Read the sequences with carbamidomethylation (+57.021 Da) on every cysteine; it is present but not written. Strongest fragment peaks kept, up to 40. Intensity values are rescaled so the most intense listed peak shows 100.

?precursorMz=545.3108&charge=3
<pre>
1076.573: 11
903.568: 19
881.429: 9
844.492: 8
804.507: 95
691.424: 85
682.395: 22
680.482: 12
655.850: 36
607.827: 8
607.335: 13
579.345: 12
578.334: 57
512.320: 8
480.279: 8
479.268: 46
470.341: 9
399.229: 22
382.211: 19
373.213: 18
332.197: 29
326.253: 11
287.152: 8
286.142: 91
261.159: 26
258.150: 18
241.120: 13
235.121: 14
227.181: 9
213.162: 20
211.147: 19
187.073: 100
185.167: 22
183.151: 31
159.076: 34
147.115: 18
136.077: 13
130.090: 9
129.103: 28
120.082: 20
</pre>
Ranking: {"LPLPHFDTINLPEK": "90%"}
Monoisotopic mass: 1632.8875 Da; Precursor error: +14.1 ppm; Backbone bonds with an ion: 5 of 13; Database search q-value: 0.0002; Source protein: Targeting protein for Xklp2 (TPX2, Q9ULW0); Protein positions: 569-582
Annotated peaks:
<pre>
1076.573: 11 (y9)
903.568: 19 (unknown)
881.429: 9 (unknown)
844.492: 8 (unknown)
804.507: 95 (unknown)
691.424: 85 (unknown)
682.395: 22 (unknown)
680.482: 12 (unknown)
655.850: 36 (y11²⁺)
607.827: 8 (unknown)
607.335: 13 (unknown)
579.345: 12 (unknown)
578.334: 57 (unknown)
512.320: 8 (unknown)
480.279: 8 (unknown)
479.268: 46 (unknown)
470.341: 9 (unknown)
399.229: 22 (y7-NH3²⁺)
382.211: 19 (unknown)
373.213: 18 (y3)
332.197: 29 (unknown)
326.253: 11 (unknown)
287.152: 8 (unknown)
286.142: 91 (unknown)
261.159: 26 (unknown)
258.150: 18 (y2-H2O)
241.120: 13 (unknown)
235.121: 14 (unknown)
227.181: 9 (unknown)
213.162: 20 (unknown)
211.147: 19 (b2)
187.073: 100 (unknown)
185.167: 22 (unknown)
183.151: 31 (a2)
159.076: 34 (unknown)
147.115: 18 (y1)
136.077: 13 (unknown)
130.090: 9 (y1-NH3)
129.103: 28 (y1-H2O)
120.082: 20 (immonium F)
</pre>

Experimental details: The sample analysed here came from Homo sapiens. Recorded for this sample: strain: HK-2; material: cells; treatment: sodium oxalate. Digestion: trypsin. Instrument = Q Exactive; fragmentation = HCD.